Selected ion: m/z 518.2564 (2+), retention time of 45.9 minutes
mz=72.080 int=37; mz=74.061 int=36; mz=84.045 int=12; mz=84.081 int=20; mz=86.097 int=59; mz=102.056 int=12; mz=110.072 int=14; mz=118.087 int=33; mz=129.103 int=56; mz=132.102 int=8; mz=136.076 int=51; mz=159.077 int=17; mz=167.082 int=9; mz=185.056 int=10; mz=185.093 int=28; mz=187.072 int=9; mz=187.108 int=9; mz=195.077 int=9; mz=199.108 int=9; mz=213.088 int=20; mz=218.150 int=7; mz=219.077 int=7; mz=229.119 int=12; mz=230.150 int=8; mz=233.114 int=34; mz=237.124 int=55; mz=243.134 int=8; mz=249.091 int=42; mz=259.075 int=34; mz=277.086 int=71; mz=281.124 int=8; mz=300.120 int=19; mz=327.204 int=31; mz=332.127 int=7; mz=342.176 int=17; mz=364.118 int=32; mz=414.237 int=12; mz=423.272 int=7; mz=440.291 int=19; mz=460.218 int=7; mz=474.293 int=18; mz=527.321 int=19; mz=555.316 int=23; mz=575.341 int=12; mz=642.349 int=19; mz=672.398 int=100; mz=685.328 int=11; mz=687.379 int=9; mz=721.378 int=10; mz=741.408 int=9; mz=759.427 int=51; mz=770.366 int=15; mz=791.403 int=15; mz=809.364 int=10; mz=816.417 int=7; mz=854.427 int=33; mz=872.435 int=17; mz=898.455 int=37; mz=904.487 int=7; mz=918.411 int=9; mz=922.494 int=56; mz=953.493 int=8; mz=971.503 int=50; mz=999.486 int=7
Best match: M[Oxidation]ESPTKLDV, probability 0.99
Modifications: oxidation on M1
Molecular formula: C43H74N10O17S
Matched intensity: 53%
Bonds covered: 6 of 8
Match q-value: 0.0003
Protein: Microtubule-associated protein 4 (MAP4, P27816)
Position in protein: 278-286
Order taken from the database: M1-E2, K6-L7
Ion assignments:
72.080,imm(V)
74.061,imm(T)
84.045,imm(E-H2O)
84.081,imm(K-NH3)
86.097,imm(L/I)
102.056,imm(E)
118.087,y1
213.088,b2-CH4SO
233.114,y2
249.091,a2
259.075,b2-H2O
277.086,b2
300.120,b3-CH4SO
327.204,int(PTK)
364.118,b3
414.237,int(SPTK)
440.291,int(PTKL)
474.293,y4
555.316,int(PTKLD)
575.341,y5
672.398,y6
741.408,y7-H2O
759.427,y7
854.427,b8-CH4SO

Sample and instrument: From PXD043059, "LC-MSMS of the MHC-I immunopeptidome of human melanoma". The biological source of the sample is Homo sapiens. Sample conditions: extract: MHC class I immunoprecipitated peptides. Proteolytic digestion was not part of the sample preparation. The data come from orbitrap.